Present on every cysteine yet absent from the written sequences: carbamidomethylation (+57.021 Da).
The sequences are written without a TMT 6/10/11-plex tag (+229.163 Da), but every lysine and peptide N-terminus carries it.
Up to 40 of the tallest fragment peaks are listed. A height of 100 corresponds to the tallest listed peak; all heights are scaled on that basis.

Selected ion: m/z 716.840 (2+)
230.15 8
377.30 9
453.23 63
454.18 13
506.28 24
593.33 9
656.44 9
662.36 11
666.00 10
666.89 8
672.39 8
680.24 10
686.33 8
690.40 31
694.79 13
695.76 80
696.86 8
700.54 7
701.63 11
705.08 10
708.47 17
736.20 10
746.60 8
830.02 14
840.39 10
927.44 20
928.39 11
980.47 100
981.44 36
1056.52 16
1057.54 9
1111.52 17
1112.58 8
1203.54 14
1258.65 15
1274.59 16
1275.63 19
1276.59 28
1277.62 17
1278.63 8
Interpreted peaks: 453.23 = y3+ | 840.39 = y7+ | 927.44 = y8+ | 1056.52 = y9+ | 377.30 = b1+ | 506.28 = b2+ | 593.33 = b3+ | 680.24 = b4+ | 980.47 = b7+ | 1111.52 = b8+ | 1258.65 = b9+ | 662.36 = b4-H2O+ | 454.18 = y3+ isotope | 928.39 = y8+ isotope | 981.44 = b7+ isotope | 1057.54 = y9+ isotope | 1112.58 = b8+ isotope
First choice: FESSGQDMFR (prob. 0.99)
Calculated monoisotopic mass: 1431.6656 Da | Cleavages seen: 7 of 9 | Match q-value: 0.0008 | Species: Homo sapiens | Precursor neutral mass: 1431.665 Da

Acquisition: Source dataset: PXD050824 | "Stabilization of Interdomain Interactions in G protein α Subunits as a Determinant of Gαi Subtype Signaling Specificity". Material from Homo sapiens was analysed. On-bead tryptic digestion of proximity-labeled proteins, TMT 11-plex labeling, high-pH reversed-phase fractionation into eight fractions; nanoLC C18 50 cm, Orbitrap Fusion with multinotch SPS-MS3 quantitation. Protease for the digest: trypsin. Note that the data were acquired on Orbitrap Fusion with CID fragmentation. Fragment tolerance: 0.5 m/z.